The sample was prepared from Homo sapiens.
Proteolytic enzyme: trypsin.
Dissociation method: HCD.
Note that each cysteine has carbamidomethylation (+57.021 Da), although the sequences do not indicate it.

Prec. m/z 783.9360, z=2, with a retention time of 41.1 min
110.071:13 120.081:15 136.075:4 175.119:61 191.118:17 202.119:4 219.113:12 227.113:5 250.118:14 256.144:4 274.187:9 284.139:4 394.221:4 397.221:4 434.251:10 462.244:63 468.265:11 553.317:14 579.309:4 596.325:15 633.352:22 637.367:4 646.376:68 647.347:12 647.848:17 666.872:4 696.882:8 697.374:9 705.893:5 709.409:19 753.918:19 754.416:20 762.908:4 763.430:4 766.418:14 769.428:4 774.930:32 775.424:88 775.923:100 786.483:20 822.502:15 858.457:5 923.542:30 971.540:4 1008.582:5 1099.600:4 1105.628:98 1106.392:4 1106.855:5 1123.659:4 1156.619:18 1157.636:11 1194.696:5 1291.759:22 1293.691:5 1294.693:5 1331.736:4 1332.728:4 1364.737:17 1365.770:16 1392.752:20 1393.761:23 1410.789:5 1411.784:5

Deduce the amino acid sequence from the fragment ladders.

Converting the precursor at m/z 783.9360 (2+) to neutral mass gives 1565.857 Da.

y series read C-terminus first; origin at water plus a proton (19.018):
y1 175.119: +156.101 = R
y2 274.187: +99.068 = V
y4 468.265: +194.078 = a gap that fits G + H (order open)
y5 596.325: +128.060 = Q
y6 709.409: +113.084 = L/I
y7 822.502: +113.093 = L/I
y8 1008.582: +186.080 = W
y9 1105.628: +97.046 = P
Mass difference, last y ion to MH+: 461.24 = an unread stretch

b ions, from the N-terminus, starting at a proton (1.007):
b2 219.113: +218.106 = a gap that fits A + F (order open)
b4 462.244: +243.131 = a gap that fits D + K, or R + S (order open)
b 858.457: +396.213 = an unread stretch
b 971.540: +113.083 = L/I
b 1099.600: +128.060 = Q
b 1156.619: +57.019 = G
b 1293.691: +137.072 = H
b 1392.752: +99.061 = V
Remainder from the last b ion to MH+ minus water: 156.10 = R

Partial sequence: [218.106][243.131]PWLLQGHVR. Mass does not tell L from I, so L stands for either.

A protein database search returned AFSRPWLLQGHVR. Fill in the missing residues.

218.106: AF, 218.106 by calculation
243.131: SR, 243.133 by calculation
The peptide's calculated mass is 1565.858 Da.

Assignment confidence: 99%
Marked peaks:
110.071	H immonium
120.081	F immonium
175.119	y1
191.118	a2
219.113	b2
256.144	internal-PW-CO
274.187	y2
284.139	internal-PW
394.221	y3-NH3
397.221	internal-PWL
434.251	a4
462.244	b4
468.265	y4
553.317	y9 2+
579.309	y5-NH3
596.325	y5
647.347	b11 2+
647.848	b11 2+ iso1
696.882	b12 2+
709.409	y6
774.930	precursor-H2O 2+
775.424	precursor-NH3 2+
775.923	precursor-NH3 2+ iso1
822.502	y7
858.457	b7
971.540	b8
1008.582	y8
1099.600	b9
1105.628	y9
1156.619	b10
1293.691	b11
1294.693	b11 iso1
1331.736	y11-NH3
1392.752	b12
1393.761	b12 iso1